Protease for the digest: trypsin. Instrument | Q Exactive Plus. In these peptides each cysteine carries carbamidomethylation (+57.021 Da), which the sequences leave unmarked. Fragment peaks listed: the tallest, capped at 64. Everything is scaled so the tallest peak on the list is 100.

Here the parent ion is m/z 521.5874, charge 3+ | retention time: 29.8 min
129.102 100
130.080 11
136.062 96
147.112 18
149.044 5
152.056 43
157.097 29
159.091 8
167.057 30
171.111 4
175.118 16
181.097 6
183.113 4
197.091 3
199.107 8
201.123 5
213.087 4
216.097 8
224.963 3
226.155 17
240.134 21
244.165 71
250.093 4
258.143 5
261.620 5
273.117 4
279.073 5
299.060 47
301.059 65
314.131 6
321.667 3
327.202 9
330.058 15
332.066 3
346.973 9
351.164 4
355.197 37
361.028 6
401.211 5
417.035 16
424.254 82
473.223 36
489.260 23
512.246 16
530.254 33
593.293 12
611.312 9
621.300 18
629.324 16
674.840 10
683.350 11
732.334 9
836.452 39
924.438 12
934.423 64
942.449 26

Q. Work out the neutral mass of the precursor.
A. Take the m/z, subtract 1.00728, multiply what remains by 3, and you get 1561.740 Da.

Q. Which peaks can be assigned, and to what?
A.
147.11 → y1 +K
244.17 → y2 +P
261.62 → y4++ +PT(ph)
621.30 → y5 +V
934.42 → y8 +PSE
732.33 → y13++
157.10 → b2 +VG
629.32 → b6
942.45 → b9 +PSE
226.16 → y2-H2O
327.20 → y3-H3PO4
424.25 → y4-H3PO4
836.45 → y8-H3PO4
683.35 → y13-H3PO4++
611.31 → b6-H2O
924.44 → b9-H2O
129.10 → a2
216.10 → int(SQ)
240.13 → int(KE-H2O)
258.14 → int(KE)
273.12 → int(GSQ)
279.07 → int(PT(ph))
355.20 → int(KEP)
401.21 → int(GSQK)

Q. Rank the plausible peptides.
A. VGSQKEPSEVPT(ph)PK, probability 99%

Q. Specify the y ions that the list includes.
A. y1, y2, y4, y5, y8 and y13.

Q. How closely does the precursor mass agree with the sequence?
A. The theoretical value, m/z 521.5869, yields a relative error of +0.9 ppm.

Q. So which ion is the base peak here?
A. m/z 129.102 is assigned as a2, that is, the first 2 residues (VG), charge 1+, minus CO.